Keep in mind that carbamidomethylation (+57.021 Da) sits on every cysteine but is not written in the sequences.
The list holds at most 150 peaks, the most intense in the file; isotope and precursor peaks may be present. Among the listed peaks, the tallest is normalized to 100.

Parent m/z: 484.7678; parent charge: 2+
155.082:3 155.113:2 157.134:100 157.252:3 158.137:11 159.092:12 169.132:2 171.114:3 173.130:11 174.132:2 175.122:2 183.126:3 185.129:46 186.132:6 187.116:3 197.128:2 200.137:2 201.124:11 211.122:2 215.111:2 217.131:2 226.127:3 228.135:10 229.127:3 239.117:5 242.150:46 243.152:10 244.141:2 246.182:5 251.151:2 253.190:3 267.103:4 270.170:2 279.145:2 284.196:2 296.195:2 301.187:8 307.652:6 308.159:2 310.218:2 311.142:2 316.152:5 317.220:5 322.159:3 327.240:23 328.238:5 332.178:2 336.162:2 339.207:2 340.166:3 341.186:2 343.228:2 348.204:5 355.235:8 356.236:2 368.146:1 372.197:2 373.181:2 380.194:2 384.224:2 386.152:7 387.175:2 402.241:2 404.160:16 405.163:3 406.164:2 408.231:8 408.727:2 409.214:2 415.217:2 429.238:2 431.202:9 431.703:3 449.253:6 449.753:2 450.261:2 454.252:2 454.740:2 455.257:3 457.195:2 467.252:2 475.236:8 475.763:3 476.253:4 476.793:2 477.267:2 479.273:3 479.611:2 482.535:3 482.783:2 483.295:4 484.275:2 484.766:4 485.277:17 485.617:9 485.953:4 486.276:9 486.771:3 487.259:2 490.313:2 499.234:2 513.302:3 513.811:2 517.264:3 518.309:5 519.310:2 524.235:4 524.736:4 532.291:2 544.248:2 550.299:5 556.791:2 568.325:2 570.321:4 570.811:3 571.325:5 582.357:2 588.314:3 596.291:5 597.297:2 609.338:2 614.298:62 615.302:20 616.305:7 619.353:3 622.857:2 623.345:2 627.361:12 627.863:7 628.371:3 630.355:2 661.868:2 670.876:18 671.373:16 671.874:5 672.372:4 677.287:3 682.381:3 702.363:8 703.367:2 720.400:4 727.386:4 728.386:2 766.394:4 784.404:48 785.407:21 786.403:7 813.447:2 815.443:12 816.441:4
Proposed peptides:
- ALGLPIHTM(ox) (0.99)
Formula: C43H73N11O12S
Calculated monoisotopic mass: 967.5161 Da
Precursor mass error: +5.1 ppm
Explained intensity: 55%
Cleavages seen: 7 of 8
Neutral mass: 967.521 Da
Residues whose order the peaks leave open: P5-I6
Annotation: a2 at 157.134, y5 at 614.298, y7 at 784.404, b3 at 242.150, b2 at 185.129, a4 at 327.240, y7 iso1 at 785.407, y5 iso1 at 615.302, y3 at 404.160, a2 iso1 at 158.137, b3 iso1 at 243.152, b4 at 355.235, y7 iso2 at 786.403, y5 iso2 at 616.305, y3-H2O at 386.152, b2 iso1 at 186.132, y5++ at 307.652, y8++ at 449.253, internal-PIH at 348.204, y5-CH4SO at 550.299, y5-H2O at 596.291, internal-HT at 239.117, p++ at 484.766, p-NH3++ at 476.253, y2 at 267.103, y6 at 727.386, y7-H2O at 766.394, p-H2O++ at 475.763, y3 iso1 at 405.163, internal-LG at 171.114, b4 iso1 at 356.236, internal-IH at 251.151, internal-LGL at 284.196, y4-H2O at 499.234, y8++ iso1 at 449.753, b8++ at 402.241, y5-H2O iso1 at 597.297, y6 iso1 at 728.386, y3 iso2 at 406.164

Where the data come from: Protein cleavage by trypsin.